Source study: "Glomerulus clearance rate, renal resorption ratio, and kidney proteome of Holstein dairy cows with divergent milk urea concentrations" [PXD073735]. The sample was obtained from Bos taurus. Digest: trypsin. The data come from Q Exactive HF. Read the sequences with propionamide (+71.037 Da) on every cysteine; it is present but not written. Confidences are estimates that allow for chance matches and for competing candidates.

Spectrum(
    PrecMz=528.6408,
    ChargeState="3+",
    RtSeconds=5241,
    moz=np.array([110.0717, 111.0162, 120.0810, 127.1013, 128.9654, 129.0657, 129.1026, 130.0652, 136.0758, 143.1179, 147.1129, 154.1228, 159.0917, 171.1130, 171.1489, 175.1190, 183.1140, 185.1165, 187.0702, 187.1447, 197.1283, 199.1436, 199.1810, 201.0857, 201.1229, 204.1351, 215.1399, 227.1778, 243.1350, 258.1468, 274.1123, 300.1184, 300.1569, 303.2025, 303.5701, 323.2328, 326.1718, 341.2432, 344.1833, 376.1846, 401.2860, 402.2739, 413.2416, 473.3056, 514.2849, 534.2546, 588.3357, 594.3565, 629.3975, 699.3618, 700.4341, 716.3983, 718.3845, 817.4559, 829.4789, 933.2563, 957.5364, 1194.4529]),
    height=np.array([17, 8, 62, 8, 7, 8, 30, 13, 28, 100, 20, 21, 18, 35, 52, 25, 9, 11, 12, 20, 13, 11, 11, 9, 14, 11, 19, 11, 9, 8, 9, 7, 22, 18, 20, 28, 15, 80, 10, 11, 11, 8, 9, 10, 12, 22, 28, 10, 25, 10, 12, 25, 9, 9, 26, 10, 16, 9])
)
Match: GIELTLQIQDAVGVK - 99%
Chemical formula: C70H122N18O23; Theoretical neutral mass: 1582.8930 Da; Explained intensity: 36%; Protein match: Serine hydroxymethyltransferase, cytosolic (SHMT1, Q5E9P9); Residues: 428-442; Taxon: Bos taurus; Order not fixed by the main ion series: G1-I2, G13-V14
What each peak is: 129.1026 -> y1-H2O | 143.1179 -> a2 | 147.1129 -> y1 | 171.1130 -> b2 | 300.1569 -> b3 | 303.2025 -> y3 | 326.1718 -> internal ELT-H2O | 344.1833 -> internal ELT | 402.2739 -> y4 | 413.2416 -> b4 | 473.3056 -> y5 | 514.2849 -> b5 | 588.3357 -> y6 | 699.3618 -> y7-NH3 | 716.3983 -> y7 | 829.4789 -> y8 | 957.5364 -> y9